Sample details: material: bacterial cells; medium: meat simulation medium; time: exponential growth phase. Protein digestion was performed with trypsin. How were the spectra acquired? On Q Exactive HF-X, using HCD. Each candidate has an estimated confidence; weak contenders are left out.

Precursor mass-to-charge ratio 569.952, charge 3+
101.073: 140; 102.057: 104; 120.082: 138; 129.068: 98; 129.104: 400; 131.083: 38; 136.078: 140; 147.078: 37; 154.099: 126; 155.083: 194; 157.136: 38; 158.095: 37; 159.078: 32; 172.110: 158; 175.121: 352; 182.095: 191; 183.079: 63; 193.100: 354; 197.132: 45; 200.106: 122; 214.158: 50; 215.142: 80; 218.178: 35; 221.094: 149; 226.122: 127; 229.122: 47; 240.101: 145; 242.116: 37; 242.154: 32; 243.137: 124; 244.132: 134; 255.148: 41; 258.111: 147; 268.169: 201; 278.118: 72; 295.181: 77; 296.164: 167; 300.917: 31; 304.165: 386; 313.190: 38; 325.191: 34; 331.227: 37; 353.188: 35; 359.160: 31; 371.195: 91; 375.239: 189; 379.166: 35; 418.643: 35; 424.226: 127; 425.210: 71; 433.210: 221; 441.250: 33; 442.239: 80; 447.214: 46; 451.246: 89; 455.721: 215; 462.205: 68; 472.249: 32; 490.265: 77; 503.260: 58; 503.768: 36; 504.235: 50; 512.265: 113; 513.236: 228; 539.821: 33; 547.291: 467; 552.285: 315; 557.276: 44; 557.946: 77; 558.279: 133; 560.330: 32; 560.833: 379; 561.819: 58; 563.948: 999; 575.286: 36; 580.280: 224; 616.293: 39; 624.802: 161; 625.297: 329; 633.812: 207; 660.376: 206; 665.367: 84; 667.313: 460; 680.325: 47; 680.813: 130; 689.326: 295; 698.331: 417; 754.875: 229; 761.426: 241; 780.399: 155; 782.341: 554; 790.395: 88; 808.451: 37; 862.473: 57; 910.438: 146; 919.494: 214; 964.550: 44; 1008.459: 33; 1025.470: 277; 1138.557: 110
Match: QAIEQIDKDSFEER [firm]
Modifications: none
Share of listed intensity explained: 64%
Bond coverage: 13 of 13
Residues the ladder does not order: none
Fragment annotation: 101.073 is a1 | 102.057 is imm(E) | 120.082 is imm(F) | 158.095 is y1-NH3 | 172.110 is a2 | 175.121 is y1 | 182.095 is b2-H2O | 183.079 is b2-NH3 | 200.106 is b2 | 214.158 is QI-CO internal | 215.142 is IE-CO internal | 229.122 is ID internal | 240.101 is EQ-H2O internal | 242.154 is QI internal | 243.137 is IE internal | 244.132 is DK internal | 258.111 is EQ internal | 295.181 is b3-H2O | 296.164 is b3-NH3 | 304.165 is y2 | 313.190 is b3 | 353.188 is IEQ-H2O internal | 359.160 is DKD internal | 371.195 is IEQ internal | 424.226 is b4-H2O | 425.210 is b4-NH3 | 433.210 is y3 | 442.239 is b4 | 447.214 is y7-NH3++ | 455.721 is y7++ | 472.249 is IDKD internal | 504.235 is y8-H2O++ | 512.265 is b9-H2O++ | 513.236 is y8++ | 552.285 is b5-H2O | 563.948 is p-H2O+++ | 580.280 is y4 | 624.802 is y10-H2O++ | 625.297 is y10-NH3++ | 633.812 is y10++ | 665.367 is b6-H2O | 667.313 is y5 | 689.326 is y11-H2O++ | 698.331 is y11++ | 754.875 is y12++ | 780.399 is b7-H2O | 782.341 is y6 | 790.395 is y13++ | 910.438 is y7 | 1025.470 is y8 | 1138.557 is y9